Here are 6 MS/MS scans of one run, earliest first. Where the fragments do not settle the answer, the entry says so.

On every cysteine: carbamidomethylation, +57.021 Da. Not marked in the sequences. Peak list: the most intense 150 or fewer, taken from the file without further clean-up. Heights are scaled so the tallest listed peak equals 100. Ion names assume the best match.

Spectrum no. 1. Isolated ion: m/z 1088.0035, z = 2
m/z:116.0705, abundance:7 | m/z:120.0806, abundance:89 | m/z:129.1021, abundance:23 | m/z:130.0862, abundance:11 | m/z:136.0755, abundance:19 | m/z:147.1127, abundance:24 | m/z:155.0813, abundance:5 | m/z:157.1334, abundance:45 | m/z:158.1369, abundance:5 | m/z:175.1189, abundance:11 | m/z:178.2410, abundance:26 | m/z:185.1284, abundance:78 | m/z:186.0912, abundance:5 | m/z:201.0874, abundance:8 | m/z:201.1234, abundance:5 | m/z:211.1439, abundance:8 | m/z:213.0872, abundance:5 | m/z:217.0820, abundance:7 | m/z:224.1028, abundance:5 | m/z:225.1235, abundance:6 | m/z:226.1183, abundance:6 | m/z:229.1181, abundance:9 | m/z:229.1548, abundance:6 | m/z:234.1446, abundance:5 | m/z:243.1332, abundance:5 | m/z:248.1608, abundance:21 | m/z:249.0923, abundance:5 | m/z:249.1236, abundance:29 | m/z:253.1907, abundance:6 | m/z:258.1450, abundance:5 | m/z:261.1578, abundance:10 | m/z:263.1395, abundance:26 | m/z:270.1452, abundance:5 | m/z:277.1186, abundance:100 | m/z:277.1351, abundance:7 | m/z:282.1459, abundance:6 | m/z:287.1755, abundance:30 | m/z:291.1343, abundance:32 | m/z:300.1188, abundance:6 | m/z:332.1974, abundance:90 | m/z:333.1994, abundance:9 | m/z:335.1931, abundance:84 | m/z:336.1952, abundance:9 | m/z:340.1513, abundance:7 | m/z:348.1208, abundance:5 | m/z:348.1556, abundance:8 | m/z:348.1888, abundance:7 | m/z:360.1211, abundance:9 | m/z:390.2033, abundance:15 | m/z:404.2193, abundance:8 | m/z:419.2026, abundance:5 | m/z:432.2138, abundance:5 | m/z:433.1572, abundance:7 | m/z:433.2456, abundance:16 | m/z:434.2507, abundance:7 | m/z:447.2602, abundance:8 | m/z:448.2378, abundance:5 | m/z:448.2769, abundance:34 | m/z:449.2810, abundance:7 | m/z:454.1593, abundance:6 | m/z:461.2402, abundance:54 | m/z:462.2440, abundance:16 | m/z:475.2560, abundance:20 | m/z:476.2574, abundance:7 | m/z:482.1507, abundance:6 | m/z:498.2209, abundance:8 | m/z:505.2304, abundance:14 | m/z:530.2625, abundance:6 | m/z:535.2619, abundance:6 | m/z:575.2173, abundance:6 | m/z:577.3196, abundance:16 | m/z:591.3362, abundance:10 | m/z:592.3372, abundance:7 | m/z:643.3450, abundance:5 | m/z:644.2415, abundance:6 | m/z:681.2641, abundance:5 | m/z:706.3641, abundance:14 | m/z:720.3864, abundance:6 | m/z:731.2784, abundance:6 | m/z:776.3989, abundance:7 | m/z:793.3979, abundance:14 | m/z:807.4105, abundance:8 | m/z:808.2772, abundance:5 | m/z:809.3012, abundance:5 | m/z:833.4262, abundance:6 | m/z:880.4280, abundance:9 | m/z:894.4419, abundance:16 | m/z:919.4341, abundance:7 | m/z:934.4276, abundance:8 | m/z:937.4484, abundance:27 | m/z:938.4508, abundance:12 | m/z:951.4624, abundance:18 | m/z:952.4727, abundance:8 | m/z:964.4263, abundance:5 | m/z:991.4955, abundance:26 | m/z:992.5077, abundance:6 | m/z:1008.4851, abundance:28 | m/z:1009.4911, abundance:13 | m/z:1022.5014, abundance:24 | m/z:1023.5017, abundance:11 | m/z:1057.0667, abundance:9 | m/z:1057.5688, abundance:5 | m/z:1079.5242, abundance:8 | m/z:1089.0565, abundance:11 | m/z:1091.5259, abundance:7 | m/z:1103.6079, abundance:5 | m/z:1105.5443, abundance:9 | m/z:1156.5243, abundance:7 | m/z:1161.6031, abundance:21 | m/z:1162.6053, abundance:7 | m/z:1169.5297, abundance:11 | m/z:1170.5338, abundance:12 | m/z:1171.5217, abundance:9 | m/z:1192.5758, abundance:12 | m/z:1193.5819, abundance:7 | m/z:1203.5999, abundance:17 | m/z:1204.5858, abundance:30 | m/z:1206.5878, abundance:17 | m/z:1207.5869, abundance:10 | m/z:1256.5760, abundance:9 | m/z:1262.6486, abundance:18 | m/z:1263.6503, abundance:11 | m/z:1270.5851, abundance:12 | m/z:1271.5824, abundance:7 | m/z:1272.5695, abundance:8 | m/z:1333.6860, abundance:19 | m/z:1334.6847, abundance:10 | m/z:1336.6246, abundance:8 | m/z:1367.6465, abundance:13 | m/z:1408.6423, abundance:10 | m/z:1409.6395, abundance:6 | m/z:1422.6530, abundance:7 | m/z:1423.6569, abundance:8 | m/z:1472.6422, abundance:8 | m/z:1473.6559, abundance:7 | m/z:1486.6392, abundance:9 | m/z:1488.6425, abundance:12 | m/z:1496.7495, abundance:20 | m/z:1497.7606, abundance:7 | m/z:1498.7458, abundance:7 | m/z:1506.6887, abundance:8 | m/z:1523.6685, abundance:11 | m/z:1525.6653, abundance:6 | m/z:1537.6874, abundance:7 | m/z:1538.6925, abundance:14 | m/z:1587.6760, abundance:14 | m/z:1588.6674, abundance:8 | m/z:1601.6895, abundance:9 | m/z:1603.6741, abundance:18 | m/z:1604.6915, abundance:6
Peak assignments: no assignments
Plausible peptides: not identified

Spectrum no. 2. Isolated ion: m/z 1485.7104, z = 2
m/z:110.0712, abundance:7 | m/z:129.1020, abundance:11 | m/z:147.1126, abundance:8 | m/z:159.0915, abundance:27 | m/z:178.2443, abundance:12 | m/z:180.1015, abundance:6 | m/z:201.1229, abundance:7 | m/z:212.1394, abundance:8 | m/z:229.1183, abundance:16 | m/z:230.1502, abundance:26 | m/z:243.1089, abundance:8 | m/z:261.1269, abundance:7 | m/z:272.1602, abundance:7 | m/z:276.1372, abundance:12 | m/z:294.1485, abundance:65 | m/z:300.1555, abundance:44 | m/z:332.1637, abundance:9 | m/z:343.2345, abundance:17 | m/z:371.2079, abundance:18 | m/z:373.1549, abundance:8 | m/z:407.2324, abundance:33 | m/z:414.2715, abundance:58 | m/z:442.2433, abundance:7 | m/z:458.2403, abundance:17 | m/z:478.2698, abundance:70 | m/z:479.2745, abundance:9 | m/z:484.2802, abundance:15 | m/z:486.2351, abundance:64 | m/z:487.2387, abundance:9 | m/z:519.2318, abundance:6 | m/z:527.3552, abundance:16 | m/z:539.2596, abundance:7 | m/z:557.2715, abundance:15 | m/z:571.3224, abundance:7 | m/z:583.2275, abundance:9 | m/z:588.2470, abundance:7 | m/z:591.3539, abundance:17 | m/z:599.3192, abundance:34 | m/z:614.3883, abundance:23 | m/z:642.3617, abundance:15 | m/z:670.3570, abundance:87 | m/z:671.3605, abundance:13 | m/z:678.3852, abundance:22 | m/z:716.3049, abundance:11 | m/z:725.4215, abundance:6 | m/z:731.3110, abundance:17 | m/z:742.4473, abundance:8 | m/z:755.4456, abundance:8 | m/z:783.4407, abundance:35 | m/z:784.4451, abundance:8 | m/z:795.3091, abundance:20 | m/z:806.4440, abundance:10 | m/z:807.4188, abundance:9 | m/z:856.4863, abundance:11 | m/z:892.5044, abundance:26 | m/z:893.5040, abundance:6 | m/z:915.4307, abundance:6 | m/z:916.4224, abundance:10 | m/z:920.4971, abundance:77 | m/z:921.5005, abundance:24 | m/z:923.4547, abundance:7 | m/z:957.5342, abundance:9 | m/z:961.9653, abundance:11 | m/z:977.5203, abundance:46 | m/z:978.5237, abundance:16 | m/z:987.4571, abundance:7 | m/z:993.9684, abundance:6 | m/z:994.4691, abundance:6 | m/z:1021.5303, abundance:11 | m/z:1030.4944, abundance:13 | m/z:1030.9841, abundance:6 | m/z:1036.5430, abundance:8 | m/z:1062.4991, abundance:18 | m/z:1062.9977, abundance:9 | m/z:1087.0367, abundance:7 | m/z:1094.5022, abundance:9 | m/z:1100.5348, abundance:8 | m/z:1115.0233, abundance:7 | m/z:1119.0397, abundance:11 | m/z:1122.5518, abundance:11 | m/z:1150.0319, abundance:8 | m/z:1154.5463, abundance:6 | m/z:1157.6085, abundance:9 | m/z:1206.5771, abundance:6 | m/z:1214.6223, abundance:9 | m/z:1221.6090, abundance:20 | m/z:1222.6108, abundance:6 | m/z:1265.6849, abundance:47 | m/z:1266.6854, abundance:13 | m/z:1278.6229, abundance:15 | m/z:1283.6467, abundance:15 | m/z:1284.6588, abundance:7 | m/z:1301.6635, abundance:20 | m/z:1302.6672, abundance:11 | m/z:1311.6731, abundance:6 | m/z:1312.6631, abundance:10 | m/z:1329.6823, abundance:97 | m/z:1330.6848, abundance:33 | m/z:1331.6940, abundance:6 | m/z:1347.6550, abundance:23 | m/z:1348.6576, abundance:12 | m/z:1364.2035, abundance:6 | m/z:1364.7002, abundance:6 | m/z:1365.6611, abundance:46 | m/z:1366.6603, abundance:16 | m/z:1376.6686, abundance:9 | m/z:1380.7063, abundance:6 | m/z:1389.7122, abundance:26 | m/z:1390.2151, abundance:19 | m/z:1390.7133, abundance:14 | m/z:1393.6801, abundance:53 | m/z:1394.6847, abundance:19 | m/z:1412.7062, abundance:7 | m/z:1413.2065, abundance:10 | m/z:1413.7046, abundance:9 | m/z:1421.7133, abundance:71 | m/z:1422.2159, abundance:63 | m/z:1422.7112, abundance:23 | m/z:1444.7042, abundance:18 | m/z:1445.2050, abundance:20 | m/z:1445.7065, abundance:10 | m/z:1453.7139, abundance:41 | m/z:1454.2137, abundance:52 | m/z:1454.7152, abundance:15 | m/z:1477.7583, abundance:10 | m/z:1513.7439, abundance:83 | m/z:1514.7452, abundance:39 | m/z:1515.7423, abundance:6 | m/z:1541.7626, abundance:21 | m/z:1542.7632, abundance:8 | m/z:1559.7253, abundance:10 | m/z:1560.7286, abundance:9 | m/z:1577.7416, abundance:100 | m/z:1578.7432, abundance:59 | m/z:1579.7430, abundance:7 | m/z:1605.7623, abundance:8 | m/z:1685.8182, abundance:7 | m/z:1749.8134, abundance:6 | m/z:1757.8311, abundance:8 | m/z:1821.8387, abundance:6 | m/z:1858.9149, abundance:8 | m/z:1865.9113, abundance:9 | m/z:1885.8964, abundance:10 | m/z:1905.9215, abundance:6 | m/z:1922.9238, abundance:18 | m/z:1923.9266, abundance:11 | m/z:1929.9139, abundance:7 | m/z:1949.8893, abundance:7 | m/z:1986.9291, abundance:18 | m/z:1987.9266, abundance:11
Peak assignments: y1 = 147.1126; y2 = 294.1485; y3 = 407.2324; y4 = 478.2698; y5 = 591.3539; y6 = 678.3852; y7 = 806.4440; y9 = 1021.5303; y20^2 = 1094.5022; b2 = 229.1183; b3 = 300.1555; b4 = 486.2351; b5 = 599.3192; b6 = 670.3570; b7 = 783.4407; b8 = 920.4971; b9 = 977.5203; b17 = 1821.8387; b18 = 1949.8893; y1-H2O = 129.1020; y2-CH4SO = 230.1502; y2-H2O = 276.1372; y3-CH4SO = 343.2345; y4-CH4SO = 414.2715; y5-CH4SO = 527.3552; y6-CH4SO = 614.3883; y7-CH4SO = 742.4473; y8-CH4SO = 856.4863; y9-CH4SO = 957.5342; y18-CH4SO = 1929.9139; y19-CH4SO = 1986.9291; y20-CH4SO^2 = 1062.4991; a2 = 201.1229; a3 = 272.1602; a4 = 458.2403; a5 = 571.3224; a6 = 642.3617; a7 = 755.4456; a8 = 892.5044; parent-CH4SO^2 = 1453.7139; internal-AIM(+15.99) = 332.1637; internal-LAW = 371.2079; internal-AWIA = 442.2433; H immonium = 110.0712; W immonium = 159.0915; y4 iso1 = 479.2745; b4 iso1 = 487.2387; b6 iso1 = 671.3605; b7 iso1 = 784.4451; a8 iso1 = 893.5040; b8 iso1 = 921.5005; b9 iso1 = 978.5237; y20-CH4SO^2 iso1 = 1062.9977; parent-CH4SO^2 iso1 = 1454.2137; parent-CH4SO^2 iso2 = 1454.7152; y19-CH4SO iso1 = 1987.9266
Plausible peptides:
1. DLAWIALHGPM(+31.99)GSPDPMQTNQSIAIM(+15.99)K (0.50)
2. DLAWIALHGPMGSPDPM(+31.99)QTNQSIAIM(+15.99)K (0.35)
The peaks do not settle the modification site.

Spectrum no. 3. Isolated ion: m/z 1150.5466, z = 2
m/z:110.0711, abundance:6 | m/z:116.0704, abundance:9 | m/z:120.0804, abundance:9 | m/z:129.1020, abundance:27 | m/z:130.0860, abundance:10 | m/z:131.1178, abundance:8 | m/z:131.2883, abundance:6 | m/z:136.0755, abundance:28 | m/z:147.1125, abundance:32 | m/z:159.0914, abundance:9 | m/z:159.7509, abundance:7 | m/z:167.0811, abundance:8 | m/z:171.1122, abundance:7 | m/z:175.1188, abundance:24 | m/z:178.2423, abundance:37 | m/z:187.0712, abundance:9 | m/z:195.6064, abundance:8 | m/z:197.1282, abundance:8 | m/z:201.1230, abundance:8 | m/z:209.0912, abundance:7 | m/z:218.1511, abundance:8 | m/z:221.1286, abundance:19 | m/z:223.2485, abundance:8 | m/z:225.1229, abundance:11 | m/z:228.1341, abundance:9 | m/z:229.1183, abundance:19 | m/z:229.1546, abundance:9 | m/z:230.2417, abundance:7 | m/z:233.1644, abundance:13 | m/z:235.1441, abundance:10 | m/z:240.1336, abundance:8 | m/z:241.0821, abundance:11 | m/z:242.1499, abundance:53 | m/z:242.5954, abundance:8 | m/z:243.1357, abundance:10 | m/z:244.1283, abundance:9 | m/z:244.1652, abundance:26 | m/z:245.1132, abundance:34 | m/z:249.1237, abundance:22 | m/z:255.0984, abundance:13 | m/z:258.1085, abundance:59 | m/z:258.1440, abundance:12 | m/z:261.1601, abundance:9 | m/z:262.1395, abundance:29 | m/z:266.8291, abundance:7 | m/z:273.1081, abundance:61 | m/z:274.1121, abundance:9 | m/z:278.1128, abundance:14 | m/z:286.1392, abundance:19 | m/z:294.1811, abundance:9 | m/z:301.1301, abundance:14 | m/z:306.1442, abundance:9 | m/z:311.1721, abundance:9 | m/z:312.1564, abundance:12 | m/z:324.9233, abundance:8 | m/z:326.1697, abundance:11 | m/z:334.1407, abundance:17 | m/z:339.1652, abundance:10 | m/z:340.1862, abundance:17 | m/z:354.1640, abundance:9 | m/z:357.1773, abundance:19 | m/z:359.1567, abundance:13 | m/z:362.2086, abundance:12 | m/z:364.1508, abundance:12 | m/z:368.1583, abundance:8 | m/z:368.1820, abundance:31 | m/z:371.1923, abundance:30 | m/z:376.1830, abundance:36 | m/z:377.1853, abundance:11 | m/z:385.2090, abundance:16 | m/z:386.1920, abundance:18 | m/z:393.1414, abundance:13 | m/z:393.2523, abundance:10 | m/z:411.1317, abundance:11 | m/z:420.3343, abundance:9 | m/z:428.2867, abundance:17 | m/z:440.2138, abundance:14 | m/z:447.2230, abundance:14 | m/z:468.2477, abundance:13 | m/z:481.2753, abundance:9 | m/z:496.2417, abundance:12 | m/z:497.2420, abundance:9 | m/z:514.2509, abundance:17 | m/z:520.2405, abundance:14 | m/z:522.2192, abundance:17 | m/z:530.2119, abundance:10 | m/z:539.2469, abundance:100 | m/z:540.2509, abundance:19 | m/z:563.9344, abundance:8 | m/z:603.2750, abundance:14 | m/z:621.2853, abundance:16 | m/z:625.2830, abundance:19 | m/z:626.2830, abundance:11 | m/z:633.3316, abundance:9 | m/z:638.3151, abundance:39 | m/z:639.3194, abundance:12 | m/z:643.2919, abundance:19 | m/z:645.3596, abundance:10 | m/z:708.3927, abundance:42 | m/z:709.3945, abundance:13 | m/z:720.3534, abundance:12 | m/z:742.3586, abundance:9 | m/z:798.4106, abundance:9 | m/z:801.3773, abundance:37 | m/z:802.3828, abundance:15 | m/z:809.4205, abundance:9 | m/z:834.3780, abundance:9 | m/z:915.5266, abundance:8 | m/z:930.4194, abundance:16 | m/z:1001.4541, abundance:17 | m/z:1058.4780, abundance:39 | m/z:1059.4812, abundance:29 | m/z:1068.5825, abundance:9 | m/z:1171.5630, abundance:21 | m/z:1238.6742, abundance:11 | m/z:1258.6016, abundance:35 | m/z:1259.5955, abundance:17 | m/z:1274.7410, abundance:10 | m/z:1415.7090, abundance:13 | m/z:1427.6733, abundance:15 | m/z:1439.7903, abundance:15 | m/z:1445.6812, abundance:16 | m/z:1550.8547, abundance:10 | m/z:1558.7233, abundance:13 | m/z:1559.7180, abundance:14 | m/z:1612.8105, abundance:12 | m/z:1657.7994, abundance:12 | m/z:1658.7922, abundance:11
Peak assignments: y1 = 147.1125; y2 = 262.1395; y3 = 376.1830; y4 = 539.2469; y5 = 638.3151; y6 = 801.3773; y7 = 930.4194; y8 = 1001.4541; y9 = 1058.4780; y10 = 1171.5630; y11 = 1258.6016; y13 = 1558.7233; y14 = 1657.7994; b2 = 273.1081; b3 = 386.1920; b4 = 514.2509; b5 = 643.2919; b6 = 742.3586; y1-H2O = 129.1020; y1-NH3 = 130.0860; y2-H2O = 244.1283; y3-NH3 = 359.1567; y4-NH3 = 522.2192; y5-NH3 = 621.2853; b2-H2O = 255.0984; b3-H2O = 368.1820; b4-H2O = 496.2417; b5-H2O = 625.2830; a1 = 116.0704; a2 = 245.1132; internal-LG = 171.1122; internal-SL = 201.1230; internal-EL-H2O = 225.1229; internal-EV = 229.1183; internal-SLG-H2O = 240.1336; internal-LQ = 242.1499; internal-EL = 243.1357; internal-QE = 258.1085; internal-SLG = 258.1440; internal-YN = 278.1128; internal-NW = 301.1301; internal-QEV-H2O = 339.1652; internal-QEV = 357.1773; internal-AEY = 364.1508; internal-ELQ = 371.1923; internal-YND = 393.1414; Y immonium = 136.0755; W immonium = 159.0914; b2 iso1 = 274.1121; y3 iso1 = 377.1853; y4 iso1 = 540.2509; b5-H2O iso1 = 626.2830; y5 iso1 = 639.3194; y6 iso1 = 802.3828; y9 iso1 = 1059.4812; y11 iso1 = 1259.5955; y13 iso1 = 1559.7180; y14 iso1 = 1658.7922
Plausible peptides:
1. E(+14.02)ELQEVNWSLGAEYVYNDK (0.45)
2. EE(+14.02)LQEVNWSLGAEYVYNDK (0.45)
The peaks do not settle the modification site.

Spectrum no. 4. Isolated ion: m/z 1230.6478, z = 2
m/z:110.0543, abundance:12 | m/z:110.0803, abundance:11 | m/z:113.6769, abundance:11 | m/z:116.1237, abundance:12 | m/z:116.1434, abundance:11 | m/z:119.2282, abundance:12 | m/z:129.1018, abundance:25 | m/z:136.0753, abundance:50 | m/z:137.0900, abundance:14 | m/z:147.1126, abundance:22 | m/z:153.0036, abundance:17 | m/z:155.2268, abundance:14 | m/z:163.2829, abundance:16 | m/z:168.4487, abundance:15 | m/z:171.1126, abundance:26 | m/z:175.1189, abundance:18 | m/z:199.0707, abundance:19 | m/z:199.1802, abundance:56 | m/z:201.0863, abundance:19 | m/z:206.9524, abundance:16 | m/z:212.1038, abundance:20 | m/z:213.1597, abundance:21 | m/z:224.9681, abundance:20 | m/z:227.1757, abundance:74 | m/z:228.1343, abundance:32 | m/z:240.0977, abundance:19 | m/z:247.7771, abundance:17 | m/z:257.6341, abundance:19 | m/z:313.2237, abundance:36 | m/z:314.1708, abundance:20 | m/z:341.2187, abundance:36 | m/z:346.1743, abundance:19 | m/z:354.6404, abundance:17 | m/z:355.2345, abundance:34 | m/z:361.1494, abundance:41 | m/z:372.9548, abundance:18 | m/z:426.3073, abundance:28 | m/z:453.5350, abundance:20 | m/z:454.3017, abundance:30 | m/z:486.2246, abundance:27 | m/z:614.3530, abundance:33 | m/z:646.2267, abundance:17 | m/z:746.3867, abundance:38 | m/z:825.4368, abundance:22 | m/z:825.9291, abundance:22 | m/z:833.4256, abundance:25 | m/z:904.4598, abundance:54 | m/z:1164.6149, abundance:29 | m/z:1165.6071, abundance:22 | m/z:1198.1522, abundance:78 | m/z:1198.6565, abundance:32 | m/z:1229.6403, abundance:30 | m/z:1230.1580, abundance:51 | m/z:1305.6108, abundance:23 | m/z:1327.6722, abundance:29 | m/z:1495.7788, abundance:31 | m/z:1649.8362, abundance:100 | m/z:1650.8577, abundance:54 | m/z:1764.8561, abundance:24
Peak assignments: y1 = 147.1126; y6 = 746.3867; y7 = 833.4256; y8 = 904.4598; y10 = 1164.6149; y11 = 1327.6722; y13 = 1495.7788; y15 = 1649.8362; y15^2 = 825.4368; y16 = 1764.8561; b2 = 227.1757; b5 = 454.3017; y1-H2O = 129.1018; a2 = 199.1802; a5 = 426.3073; internal-VA = 171.1126; internal-IV = 213.1597; internal-VAG = 228.1343; internal-IVAG = 341.2187; Y immonium = 136.0753
Plausible peptides:
1. IIVAGLEDPGPAYFIASE(+14.02)EEVVK (0.30)
2. IIVAGLEDPGPAYFIASEE(+14.02)EVVK (0.30)
3. IIVAGLEDPGPAYFIASEEE(+14.02)VVK (0.30)
The peaks do not settle the modification site.

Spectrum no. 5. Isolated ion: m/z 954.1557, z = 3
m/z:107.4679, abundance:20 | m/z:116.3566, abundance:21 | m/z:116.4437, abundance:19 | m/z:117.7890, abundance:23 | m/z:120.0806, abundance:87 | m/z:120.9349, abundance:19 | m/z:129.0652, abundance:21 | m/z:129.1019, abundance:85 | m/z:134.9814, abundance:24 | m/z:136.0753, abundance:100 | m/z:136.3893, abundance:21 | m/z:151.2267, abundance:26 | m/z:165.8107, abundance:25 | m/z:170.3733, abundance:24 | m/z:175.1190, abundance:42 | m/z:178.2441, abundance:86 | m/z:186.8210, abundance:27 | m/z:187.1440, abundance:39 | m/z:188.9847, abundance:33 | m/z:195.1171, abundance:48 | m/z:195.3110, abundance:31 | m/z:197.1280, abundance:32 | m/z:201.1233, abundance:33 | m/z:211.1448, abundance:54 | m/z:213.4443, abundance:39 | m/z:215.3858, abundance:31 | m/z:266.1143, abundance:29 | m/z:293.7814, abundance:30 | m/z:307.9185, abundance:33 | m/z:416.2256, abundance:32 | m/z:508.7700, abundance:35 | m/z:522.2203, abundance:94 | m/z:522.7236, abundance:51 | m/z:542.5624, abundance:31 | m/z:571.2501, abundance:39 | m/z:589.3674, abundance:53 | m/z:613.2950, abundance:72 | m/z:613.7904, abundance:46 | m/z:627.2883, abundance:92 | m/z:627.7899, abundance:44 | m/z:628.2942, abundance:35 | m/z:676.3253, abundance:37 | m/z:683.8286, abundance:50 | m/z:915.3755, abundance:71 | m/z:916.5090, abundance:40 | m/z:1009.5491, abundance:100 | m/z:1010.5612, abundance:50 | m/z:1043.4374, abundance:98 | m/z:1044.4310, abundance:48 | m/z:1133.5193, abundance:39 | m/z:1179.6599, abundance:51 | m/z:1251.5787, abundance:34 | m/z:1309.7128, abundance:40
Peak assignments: y1 = 175.1190; y5 = 589.3674; y8 = 1009.5491; y10 = 1179.6599; b8 = 915.3755; b9 = 1043.4374; b9^2 = 522.2203; b11^2 = 627.2883; b12^2 = 683.8286; F immonium = 120.0806; Y immonium = 136.0753; b9^2 iso1 = 522.7236; b11^2 iso1 = 627.7899; b11^2 iso2 = 628.2942; y8 iso1 = 1010.5612
Plausible peptides:
1. TGDGFHYHQPIIIAEGICFLSTLIR at M+2 (0.90)

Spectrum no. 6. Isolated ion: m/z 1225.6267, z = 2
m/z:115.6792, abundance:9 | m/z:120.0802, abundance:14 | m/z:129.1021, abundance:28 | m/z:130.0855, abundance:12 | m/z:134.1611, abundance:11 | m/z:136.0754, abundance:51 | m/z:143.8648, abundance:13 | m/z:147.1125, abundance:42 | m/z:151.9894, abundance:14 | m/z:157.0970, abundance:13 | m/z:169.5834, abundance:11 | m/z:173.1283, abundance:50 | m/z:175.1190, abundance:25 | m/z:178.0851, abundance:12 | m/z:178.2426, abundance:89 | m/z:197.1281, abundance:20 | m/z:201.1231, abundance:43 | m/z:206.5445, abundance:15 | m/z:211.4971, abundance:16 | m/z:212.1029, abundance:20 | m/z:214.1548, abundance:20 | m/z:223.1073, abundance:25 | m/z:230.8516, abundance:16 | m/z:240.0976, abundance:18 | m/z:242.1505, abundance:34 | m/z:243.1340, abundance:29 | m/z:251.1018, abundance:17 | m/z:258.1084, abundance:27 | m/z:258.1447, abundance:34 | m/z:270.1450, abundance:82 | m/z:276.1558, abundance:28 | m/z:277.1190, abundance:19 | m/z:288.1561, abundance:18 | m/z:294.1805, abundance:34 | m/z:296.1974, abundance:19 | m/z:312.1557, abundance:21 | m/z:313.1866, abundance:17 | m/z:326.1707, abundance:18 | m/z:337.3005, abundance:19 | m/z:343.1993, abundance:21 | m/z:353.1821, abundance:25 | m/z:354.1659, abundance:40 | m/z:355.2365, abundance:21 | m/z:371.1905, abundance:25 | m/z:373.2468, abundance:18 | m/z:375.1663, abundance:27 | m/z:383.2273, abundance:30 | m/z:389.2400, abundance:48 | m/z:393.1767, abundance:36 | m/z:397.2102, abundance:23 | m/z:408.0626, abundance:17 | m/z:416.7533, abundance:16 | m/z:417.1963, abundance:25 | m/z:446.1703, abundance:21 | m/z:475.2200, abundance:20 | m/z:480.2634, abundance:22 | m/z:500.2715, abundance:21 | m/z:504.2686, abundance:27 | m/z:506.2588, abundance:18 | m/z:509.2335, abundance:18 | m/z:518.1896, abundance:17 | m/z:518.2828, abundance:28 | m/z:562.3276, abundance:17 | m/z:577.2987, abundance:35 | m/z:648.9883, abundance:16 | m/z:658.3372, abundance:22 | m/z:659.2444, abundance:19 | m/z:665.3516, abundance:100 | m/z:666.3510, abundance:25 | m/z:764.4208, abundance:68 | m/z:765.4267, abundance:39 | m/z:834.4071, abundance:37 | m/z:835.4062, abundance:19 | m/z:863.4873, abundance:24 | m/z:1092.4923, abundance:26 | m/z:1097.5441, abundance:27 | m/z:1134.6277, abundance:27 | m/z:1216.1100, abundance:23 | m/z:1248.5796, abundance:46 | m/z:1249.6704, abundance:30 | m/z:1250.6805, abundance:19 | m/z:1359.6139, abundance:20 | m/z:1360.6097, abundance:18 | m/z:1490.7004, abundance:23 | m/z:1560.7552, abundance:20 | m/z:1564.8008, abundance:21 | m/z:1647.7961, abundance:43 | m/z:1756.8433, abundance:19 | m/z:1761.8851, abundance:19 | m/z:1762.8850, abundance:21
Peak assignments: y1 = 147.1125; y2 = 276.1558; y3 = 389.2400; y4 = 504.2686; y7 = 834.4071; y9 = 1092.4923; y11 = 1248.5796; y14 = 1560.7552; y15 = 1647.7961; b3 = 393.1767; b4 = 506.2588; b5 = 577.2987; y1-H2O = 129.1021; y1-NH3 = 130.0855; y2-H2O = 258.1447; y12-NH3 = 1359.6139; b3-H2O = 375.1663; internal-QLA = 313.1866; internal-TQL = 343.1993; internal-DCGI = 446.1703; internal-VE(+14.02)DC = 518.1896; Y immonium = 136.0754; y7 iso1 = 835.4062; y12-NH3 iso1 = 1360.6097
Plausible peptides:
1. YTQLALISAIQGVE(+14.02)DCGIDLEK (0.70)
2. YTQLALISAIQGVED(+14.02)CGIDLEK (0.20)
The peaks do not settle the modification site.

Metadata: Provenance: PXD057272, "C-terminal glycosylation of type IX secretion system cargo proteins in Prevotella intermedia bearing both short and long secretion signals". Organism: Prevotella intermedia ATCC 25611 = DSM 20706. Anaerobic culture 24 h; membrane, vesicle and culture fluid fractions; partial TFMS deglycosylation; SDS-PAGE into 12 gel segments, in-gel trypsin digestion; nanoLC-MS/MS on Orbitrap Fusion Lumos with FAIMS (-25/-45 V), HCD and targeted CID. Proteins were proteolysed with trypsin. Which instrument? Orbitrap Fusion Lumos.